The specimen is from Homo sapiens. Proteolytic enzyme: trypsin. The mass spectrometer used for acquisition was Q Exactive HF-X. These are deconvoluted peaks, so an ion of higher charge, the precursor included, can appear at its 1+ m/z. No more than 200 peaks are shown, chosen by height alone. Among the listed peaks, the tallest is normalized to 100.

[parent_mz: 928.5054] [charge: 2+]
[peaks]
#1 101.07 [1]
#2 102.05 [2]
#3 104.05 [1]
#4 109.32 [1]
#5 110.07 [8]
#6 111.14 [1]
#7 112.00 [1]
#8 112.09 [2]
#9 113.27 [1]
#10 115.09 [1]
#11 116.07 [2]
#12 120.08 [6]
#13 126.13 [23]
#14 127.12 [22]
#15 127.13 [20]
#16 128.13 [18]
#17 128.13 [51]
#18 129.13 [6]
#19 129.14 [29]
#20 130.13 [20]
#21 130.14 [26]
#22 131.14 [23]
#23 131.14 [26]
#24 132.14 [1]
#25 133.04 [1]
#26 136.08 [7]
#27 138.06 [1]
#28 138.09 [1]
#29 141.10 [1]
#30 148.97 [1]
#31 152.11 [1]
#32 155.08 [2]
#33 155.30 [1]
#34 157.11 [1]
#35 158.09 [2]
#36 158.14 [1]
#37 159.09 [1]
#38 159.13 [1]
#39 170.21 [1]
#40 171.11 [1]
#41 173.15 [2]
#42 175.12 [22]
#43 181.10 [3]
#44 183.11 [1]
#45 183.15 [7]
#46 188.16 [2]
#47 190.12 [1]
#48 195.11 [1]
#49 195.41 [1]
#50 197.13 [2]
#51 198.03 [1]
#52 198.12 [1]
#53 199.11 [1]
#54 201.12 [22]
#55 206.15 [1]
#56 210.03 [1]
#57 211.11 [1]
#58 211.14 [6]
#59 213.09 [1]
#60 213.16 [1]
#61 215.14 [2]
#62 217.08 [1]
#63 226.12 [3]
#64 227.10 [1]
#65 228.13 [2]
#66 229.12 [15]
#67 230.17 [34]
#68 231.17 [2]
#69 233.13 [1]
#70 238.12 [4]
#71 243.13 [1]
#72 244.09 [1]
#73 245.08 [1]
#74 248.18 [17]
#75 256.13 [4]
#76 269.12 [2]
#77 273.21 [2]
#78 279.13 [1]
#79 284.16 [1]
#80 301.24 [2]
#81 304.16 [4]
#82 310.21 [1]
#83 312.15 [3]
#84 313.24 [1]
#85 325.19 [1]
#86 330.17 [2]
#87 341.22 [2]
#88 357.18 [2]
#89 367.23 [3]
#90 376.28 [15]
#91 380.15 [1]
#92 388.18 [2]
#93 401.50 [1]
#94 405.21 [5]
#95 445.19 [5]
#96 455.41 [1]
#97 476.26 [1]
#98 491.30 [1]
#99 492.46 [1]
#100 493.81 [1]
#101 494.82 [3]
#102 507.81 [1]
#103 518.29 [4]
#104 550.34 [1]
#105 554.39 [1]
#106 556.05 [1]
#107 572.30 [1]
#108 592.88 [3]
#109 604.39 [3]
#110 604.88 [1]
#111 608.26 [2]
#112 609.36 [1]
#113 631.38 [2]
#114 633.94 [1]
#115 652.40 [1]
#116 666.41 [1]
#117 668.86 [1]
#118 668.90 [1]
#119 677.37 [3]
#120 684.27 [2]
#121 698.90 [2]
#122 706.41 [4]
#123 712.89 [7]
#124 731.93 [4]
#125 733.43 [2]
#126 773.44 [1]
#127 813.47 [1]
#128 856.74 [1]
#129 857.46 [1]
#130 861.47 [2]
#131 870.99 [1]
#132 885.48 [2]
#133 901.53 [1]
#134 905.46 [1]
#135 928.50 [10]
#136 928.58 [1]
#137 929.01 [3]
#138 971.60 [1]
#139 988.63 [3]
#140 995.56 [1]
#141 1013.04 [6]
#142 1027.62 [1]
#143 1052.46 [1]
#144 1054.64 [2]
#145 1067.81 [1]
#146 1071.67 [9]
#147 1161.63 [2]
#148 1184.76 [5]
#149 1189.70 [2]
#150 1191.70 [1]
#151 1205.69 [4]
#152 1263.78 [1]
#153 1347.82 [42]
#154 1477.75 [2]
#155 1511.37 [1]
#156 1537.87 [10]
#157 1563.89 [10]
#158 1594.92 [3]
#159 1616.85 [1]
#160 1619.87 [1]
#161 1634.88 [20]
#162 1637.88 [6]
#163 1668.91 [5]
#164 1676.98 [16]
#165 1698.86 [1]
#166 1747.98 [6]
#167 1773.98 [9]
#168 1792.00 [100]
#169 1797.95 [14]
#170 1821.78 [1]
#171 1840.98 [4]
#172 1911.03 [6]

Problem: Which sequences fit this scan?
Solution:
#1 DLTDYLM[Oxidation]K[TMT6plex]ILTER: very high, 99%

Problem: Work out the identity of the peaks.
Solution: E immonium (102.05), M immonium (104.05), R-NH3 immonium (112.09), tag reporter (126.13), tag reporter (127.12), tag reporter (127.13), tag reporter (128.13), tag reporter (128.13), tag reporter (129.13), tag reporter (129.14), tag reporter (130.13), tag reporter (130.14), tag reporter (131.14), tag reporter (131.14), tag reporter 13C (132.14), Y immonium (136.08), y1-H2O (157.11), y1-NH3 (158.09), y1 (175.12), a2 (201.12), b2-H2O (211.11), b2 (229.12), intact tag (230.17), intact tag 13C (231.17), y2 (304.16), b3-H2O (312.15), b3 (330.17), y3-NH3 (388.18), y3 (405.21), b4 (445.19), y6++ (494.82), y4 (518.29), b5 (608.26), y5 (631.38), y9++ (706.41), y12++ (870.99), parent++ (928.50), parent++ 13C (929.01), y6-NH3 (971.60), y6 (988.63), y7-CH4SO (1071.67), b8-CH4SO (1161.63), y8-CH4SO (1184.76), y9-CH4SO (1347.82), y11-CH4SO (1563.89), y12-CH4SO (1676.98)

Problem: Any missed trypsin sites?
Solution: 1 found, after K8.